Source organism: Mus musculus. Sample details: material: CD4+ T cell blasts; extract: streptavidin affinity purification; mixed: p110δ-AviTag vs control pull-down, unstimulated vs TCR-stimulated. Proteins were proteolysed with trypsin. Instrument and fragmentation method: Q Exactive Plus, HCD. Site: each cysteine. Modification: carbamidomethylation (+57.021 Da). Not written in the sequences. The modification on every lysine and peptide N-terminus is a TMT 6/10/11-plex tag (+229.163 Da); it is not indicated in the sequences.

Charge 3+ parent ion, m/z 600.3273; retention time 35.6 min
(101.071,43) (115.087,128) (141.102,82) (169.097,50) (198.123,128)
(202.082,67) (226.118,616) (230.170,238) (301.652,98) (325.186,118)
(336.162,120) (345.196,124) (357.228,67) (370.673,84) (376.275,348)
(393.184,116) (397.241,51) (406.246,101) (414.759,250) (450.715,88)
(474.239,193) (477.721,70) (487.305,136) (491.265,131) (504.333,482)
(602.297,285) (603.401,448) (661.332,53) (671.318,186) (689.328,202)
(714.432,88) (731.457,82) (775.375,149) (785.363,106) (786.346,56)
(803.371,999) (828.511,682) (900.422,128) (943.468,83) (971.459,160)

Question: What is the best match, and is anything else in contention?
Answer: DEQSNPAPQVQK
Probability: 99%

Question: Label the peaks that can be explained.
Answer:
- imm Q, 101.071
- int PA-28, 141.102
- int PA, 169.097
- int PQ-28, 198.123
- int SN, 202.082
- int PQ, 226.118
- cleaved tag, 230.170
- int PQV, 325.186
- b1, 345.196
- y1, 376.275
- y5-17(2+), 406.246
- y5(2+), 414.759
- b2, 474.239
- y2-17, 487.305
- y2, 504.333
- b3, 602.297
- y3, 603.401
- a4, 661.332
- b4-18, 671.318
- b4, 689.328
- y4-17, 714.432
- y4, 731.457
- a5, 775.375
- b5-18, 785.363
- b5-17, 786.346
- b5, 803.371
- y5, 828.511
- b6, 900.422
- a7, 943.468
- b7, 971.459

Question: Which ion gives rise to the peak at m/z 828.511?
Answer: That peak, m/z 828.511, is y5: the last 5 residues (PQVQK), charge 1+.

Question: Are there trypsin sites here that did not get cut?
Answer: Zero.

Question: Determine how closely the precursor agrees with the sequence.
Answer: m/z calculated: 600.3282. Resulting error: -1.4 ppm.

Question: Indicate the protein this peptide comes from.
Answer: Phosphatidylinositol 4,5-bisphosphate 3-kinase catalytic subunit delta isoform (Pik3cd, O35904), residues 287 to 298; the same sequence is also encoded elsewhere (other genes: 1).